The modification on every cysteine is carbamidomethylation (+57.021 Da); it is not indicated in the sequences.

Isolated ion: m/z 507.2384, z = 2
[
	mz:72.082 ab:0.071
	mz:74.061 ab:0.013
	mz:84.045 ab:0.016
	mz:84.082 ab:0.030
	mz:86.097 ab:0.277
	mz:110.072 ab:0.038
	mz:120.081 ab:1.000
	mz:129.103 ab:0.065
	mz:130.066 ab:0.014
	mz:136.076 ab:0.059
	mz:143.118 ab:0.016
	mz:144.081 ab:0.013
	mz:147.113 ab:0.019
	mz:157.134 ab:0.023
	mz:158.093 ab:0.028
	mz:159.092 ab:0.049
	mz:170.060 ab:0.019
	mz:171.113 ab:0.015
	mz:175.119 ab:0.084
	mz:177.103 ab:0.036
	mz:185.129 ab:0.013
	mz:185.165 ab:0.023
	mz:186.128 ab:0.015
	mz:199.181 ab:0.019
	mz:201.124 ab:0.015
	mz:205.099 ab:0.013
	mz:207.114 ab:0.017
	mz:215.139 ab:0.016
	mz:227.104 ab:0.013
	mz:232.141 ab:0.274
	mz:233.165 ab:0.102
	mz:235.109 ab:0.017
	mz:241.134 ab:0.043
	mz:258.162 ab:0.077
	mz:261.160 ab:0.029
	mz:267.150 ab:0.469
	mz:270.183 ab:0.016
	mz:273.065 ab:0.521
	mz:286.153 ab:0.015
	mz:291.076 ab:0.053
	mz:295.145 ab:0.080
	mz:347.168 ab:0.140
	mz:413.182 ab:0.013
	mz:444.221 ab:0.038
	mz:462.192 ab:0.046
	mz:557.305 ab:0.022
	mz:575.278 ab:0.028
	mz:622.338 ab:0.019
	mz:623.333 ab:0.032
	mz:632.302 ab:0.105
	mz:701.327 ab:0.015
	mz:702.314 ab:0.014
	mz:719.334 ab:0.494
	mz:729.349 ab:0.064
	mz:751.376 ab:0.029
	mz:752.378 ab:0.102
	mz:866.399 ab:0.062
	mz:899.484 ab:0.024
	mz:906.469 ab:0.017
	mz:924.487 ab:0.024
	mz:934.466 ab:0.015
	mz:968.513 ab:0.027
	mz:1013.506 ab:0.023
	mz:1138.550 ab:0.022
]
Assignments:
  175.119 y1 +R
  232.141 y2 +G
  347.168 y3 +D
  462.192 y4 +D
  575.278 y5 +L
  632.302 y6 +G
  719.334 y7 +S
  866.399 y8 +F
  295.145 b2 +FF
  158.093 y1-NH3
  701.327 y7-H2O
  267.150 a2
  143.118 GL-CO internal
  171.113 GL internal
  207.114 FS-CO internal
  235.109 FS internal
  86.097 imm(L/I)
  120.081 imm(F)
First choice: FFSGLDDGR [firm]
Molecular formula: C45H64N12O15 | Monoisotopic mass: 1012.4614 Da | Precursor mass error: +0.8 ppm | Intensity explained: 62% | Backbone bonds with an ion: 8 of 8 | Organism: Sordaria macrospora

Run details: Taxonomy: Sordaria macrospora. Digestion was done with trypsin. Data acquired on Q Exactive HF. Note that fragments of known charge are reported as if singly charged.